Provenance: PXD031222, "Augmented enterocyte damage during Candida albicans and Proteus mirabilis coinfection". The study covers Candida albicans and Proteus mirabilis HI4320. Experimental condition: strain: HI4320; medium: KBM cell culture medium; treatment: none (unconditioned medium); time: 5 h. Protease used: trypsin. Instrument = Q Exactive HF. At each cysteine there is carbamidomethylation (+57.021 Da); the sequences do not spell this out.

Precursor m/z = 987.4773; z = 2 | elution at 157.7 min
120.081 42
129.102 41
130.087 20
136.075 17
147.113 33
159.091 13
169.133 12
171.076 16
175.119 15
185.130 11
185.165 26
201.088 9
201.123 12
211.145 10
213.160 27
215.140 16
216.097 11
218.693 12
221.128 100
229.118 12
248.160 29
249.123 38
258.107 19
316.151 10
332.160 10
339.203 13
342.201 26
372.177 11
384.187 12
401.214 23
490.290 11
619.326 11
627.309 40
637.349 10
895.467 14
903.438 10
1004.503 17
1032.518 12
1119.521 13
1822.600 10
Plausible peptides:
1. TFTSQEFTHYLEELTK [90%]
PTMs: none | Calculated mass: 1972.9418 Da | Mass error: -0.9 ppm | Bonds covered: 7 of 15 | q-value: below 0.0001 | From protein: Enolase (eno, B4EUF7) | Protein positions: 268-283 | Taxon: Proteus mirabilis | Order not shown by the fragments: T1-F2, T3-T8, Y10-L11, E13-L14
Identified fragments: F immonium = 120.081, y(1)-H2O = 129.102, y(1)-NH3 = 130.087, Y immonium = 136.075, y(1) = 147.113, internal LT = 215.140, internal SQ = 216.097, a(2) = 221.128, y(2) = 248.160, b(2) = 249.123, internal QE = 258.107, b(3)-H2O = 332.160, internal LEE = 372.177, y(4) = 490.290, y(5) = 619.326, y(7) = 895.467, y(8) = 1032.518